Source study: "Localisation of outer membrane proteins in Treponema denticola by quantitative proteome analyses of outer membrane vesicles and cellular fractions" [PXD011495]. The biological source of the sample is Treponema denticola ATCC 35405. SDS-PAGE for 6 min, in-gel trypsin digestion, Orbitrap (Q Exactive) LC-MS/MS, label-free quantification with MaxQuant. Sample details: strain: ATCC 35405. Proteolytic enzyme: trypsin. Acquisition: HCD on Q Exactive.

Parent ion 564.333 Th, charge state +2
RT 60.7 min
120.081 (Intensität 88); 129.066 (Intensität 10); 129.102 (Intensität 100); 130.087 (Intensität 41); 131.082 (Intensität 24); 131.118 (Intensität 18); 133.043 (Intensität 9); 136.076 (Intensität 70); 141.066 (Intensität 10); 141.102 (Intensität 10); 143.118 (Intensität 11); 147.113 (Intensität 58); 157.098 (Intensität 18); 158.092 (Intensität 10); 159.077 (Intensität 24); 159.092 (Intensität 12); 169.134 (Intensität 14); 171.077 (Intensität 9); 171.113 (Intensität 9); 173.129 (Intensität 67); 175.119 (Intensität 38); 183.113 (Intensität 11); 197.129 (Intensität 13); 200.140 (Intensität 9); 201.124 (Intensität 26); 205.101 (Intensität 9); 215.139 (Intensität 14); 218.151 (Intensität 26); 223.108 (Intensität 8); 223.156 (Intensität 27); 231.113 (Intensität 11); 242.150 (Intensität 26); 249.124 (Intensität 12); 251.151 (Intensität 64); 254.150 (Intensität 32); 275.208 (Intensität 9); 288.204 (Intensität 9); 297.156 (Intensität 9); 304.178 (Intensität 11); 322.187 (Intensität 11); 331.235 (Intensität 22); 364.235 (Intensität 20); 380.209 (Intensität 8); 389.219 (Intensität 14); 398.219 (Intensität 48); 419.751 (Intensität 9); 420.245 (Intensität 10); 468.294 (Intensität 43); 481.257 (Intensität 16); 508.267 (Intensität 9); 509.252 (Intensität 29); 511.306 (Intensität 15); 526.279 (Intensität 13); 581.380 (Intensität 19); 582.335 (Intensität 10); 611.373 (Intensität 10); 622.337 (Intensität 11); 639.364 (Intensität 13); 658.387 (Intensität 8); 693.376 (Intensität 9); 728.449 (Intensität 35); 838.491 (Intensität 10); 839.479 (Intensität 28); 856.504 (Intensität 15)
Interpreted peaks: 129.102 -> y1-H2O, 120.081 -> immonium F, 147.113 -> y1, 398.219 -> int(FLH), 468.294 -> y4, 130.087 -> y1-NH3, 728.449 -> y6, 254.150 -> b3-H2O, 839.479 -> y7-NH3, 218.151 -> y2, 201.124 -> y2-NH3, 159.077 -> b2, 131.082 -> a2, 331.235 -> y3, 364.235 -> int(LHL), 581.380 -> y5, 856.504 -> y7, 511.306 -> int(FLHL), 389.219 -> int(LQF), 526.279 -> int(QFLH), 322.187 -> int(HLA), 420.245 -> y7-NH3^2, 141.066 -> b2-H2O, 200.140 -> y2-H2O
Candidate: ASLQFLHLAK 99%
PTMs: none | Formula: C53H86N14O13 | Monoisotopic mass: 1126.6499 Da | Backbone bonds with an ion: 8 of 9 | Protein: AAA+ ATPase domain-containing protein (TDE_0582, Q73Q62) | Residues: 251-260